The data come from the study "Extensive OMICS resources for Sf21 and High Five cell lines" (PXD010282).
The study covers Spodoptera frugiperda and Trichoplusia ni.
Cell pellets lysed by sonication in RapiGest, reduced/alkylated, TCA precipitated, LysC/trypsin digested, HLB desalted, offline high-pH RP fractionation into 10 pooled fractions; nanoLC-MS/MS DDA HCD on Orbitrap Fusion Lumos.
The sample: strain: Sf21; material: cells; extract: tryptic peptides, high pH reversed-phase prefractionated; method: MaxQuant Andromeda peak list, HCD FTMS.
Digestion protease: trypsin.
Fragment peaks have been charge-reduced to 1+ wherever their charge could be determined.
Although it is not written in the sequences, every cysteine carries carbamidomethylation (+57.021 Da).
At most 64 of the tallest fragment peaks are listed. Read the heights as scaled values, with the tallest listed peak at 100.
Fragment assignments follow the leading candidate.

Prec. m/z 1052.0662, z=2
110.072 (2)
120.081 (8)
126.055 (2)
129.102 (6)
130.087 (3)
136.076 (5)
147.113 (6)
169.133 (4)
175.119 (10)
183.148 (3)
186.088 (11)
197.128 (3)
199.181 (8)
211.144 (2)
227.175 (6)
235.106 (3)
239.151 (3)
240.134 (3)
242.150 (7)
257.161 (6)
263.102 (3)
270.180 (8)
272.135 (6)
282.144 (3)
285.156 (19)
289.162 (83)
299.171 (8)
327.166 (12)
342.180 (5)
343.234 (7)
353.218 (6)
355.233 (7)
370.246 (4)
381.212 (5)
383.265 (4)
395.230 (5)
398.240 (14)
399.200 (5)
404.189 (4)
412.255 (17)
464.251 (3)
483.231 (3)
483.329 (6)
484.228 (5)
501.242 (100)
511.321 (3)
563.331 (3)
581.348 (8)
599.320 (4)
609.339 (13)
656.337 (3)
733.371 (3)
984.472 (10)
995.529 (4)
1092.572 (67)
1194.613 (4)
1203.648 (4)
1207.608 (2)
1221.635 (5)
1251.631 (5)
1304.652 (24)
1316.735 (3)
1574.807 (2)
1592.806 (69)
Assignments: 501.242 [y4] | 289.162 [y2] | 1592.806 [y15] | 285.156 [int. QGV] | 412.255 [b4] | 398.240 [int. IQGV] | 609.339 [int. PPFGPL] | 186.088 [int. QG] | 175.119 [y1] | 984.472 [y9] | 299.171 [int. IQG] | 199.181 [a2] | 120.081 [imm F] | 242.150 [int. IQ] | 355.233 [b3] | 483.329 [a5] | 227.175 [b2] | 272.135 [y2-17] | 1251.631 [y12] | 399.200 [int. PPFG] | 342.180 [int. PPF] | 395.230 [b4-17] | 995.529 [y19^2] | 404.189 [y3] | 169.133 [int. VP-28] | 1194.613 [y11] | 483.231 [y4-18] | 183.148 [int. PL-28] | 197.128 [int. VP] | 511.321 [b5] | 211.144 [int. PL] | 1574.807 [y15-18]
Interpretation: IIQGVPPFGPLPALSDPN[Deamidated]NR
Confidence: 98%
PTMs: deamidation on N18 | Precursor mass error: +0.9 ppm | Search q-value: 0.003 | Precursor neutral mass: 2102.118 Da | Order taken from the database: P6-F8, P10-L11, P12-D16